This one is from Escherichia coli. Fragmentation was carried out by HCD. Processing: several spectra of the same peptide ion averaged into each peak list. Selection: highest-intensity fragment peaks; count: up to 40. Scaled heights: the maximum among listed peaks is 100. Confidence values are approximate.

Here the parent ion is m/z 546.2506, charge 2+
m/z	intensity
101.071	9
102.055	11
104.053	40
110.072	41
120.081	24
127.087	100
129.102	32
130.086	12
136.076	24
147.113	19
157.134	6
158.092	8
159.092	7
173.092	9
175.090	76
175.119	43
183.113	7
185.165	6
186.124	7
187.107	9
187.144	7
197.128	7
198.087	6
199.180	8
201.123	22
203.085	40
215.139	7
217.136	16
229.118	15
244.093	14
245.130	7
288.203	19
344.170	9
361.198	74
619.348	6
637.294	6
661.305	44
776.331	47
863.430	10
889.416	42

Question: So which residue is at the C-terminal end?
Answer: Arginine [R].

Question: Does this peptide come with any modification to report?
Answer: No reportable modification.

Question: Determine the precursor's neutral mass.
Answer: With 1.00728 as the proton mass, (m/z − 1.00728) × 2 = 1090.487 Da.

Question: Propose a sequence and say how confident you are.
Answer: AMLDGQDWR, probability 99%

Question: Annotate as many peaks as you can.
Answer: 175.119 (y1+) | 361.198 (y2+) | 661.305 (y5+) | 776.331 (y6+) | 889.416 (y7+) | 203.085 (b2+) | 158.092 (y1-NH3+) | 344.170 (y2-NH3+) | 175.090 (a2+) | 201.123 (internal LD-CO) | 217.136 (internal ML-CO) | 229.118 (internal LD) | 244.093 (internal QD) | 245.130 (internal ML) | 101.071 (Imm-Q) | 104.053 (Imm-M) | 159.092 (Imm-W)

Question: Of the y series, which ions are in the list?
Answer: y1, y2, y5, y6 and y7.

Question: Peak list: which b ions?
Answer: b2.